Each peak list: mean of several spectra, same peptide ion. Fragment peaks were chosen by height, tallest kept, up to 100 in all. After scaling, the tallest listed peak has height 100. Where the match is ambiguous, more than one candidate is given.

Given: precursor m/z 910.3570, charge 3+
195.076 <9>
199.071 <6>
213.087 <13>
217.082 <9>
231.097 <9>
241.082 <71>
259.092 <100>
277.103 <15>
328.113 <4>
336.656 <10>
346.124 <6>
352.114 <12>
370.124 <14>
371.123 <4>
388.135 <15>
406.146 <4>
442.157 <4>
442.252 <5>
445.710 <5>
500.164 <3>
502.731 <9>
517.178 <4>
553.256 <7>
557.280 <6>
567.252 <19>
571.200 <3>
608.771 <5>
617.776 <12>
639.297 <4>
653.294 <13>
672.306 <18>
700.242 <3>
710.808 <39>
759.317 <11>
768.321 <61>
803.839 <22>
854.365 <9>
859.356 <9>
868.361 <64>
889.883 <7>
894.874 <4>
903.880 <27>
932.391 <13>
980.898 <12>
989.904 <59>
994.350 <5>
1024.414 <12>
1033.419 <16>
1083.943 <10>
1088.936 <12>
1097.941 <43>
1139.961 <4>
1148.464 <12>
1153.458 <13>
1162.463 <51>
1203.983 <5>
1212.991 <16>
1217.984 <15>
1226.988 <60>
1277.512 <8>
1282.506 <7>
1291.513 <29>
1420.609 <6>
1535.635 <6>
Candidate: ERRDDFANETADDAEAGDSEEEEE (very strong, 99%)
PTMs: none; Molecular formula: C106H157N31O54; Explained intensity: 81%; Cleavages seen: 20 of 23; Protein match: Small ribosomal subunit protein bS6 (rpsF, P02358); Organism: Escherichia coli; Order not fixed by the main ion series: E1-R3, F6-A7
Peak annotations: 259.092 -> y2-H2O, 868.361 -> b15++, 768.321 -> b13++, 1226.988 -> b22++, 989.904 -> b18++, 1162.463 -> b21++, 1097.941 -> b20++, 710.808 -> b12++, 1291.513 -> b23++, 903.880 -> b16++, 803.839 -> b14++, 567.252 -> b9++, 672.306 -> b5, 1033.419 -> b19++, 388.135 -> y3-H2O, 1217.984 -> b22-H2O++, 277.103 -> y2, 213.087 -> ET-H2O internal, 932.391 -> b17++, 1153.458 -> b21-H2O++, 653.294 -> b11++, 980.898 -> b18-H2O++, 1088.936 -> b20-H2O++, 617.776 -> b10++, 1024.414 -> b19-H2O++, 759.317 -> b13-H2O++, 336.656 -> b5++, 502.731 -> b8++, 859.356 -> b15-H2O++, 231.097 -> ET internal, 217.082 -> SE internal, 1282.506 -> b23-H2O++, 1535.635 -> b13, 199.071 -> SE-H2O internal, 1420.609 -> b12, 557.280 -> b4, 346.124 -> SEE internal, 608.771 -> b10-H2O++, 994.350 -> y9, 442.252 -> b3, 445.710 -> b7++, 328.113 -> SEE-H2O internal, 406.146 -> y3, 894.874 -> b16-H2O++, 517.178 -> y4-H2O

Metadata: Sample: Escherichia coli. Spectra were acquired by HCD fragmentation.